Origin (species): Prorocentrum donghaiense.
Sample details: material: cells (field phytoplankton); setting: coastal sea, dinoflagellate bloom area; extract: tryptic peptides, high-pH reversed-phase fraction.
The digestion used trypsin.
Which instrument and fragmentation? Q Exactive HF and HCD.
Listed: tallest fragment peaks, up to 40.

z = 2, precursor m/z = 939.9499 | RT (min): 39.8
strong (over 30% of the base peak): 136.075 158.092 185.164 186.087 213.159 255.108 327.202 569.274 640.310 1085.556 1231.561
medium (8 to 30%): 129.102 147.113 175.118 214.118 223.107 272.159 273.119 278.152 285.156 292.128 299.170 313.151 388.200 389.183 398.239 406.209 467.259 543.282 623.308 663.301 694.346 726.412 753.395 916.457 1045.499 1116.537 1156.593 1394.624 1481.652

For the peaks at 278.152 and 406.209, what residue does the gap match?
gap=128.057; residue=glutamine (Q); residue mass=128.059

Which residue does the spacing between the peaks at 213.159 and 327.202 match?
It works out to 114.043, which fits asparagine (N) (residue mass 114.043).

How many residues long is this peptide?
16 residues long.

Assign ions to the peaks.
y1-H2O	129.102
Imm-Y	136.075
y1	147.113
int NA-CO	158.092
a2	185.164
int NA	186.087
b2	213.159
int VN	214.118
int NAS-H2O	255.108
int NAS	273.119
y2	278.152
int VNA	285.156
int YQ	292.128
b3	327.202
y3-H2O	388.200
y3-NH3	389.183
b4	398.239
y3	406.209
b5-H2O	467.259
y4	569.274
y5	640.310
y6	753.395
y7	916.457
y8	1045.499
y9	1116.537
y10	1231.561
y11	1394.624
y12	1481.652

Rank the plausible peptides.
1. LVNASYDAEYLAYQMK, probability 99%

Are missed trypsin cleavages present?
There are none.

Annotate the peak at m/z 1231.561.
The annotation at m/z 1231.561 is y10, which stands for the last 10 residues (DAEYLAYQMK), charge 1+.